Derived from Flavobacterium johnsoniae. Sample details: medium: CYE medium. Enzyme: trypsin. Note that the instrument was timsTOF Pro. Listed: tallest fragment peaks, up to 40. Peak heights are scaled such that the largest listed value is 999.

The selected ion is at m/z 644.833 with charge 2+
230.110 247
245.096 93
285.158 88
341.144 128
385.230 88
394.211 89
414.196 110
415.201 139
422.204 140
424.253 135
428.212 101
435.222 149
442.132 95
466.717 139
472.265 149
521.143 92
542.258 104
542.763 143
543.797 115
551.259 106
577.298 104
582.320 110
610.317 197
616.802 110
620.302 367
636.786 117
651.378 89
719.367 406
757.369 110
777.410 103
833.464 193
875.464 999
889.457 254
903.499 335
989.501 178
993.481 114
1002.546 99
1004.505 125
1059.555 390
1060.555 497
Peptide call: AVNEPVKSYAPN 40%
Peaks accounted for:
230.110 → y2
285.158 → b3
341.144 → NEP internal
414.196 → b4
551.259 → y10-NH3²⁺
610.317 → b6
875.464 → y8
1004.505 → y9
1059.555 → b10
1060.555 → b10 M+1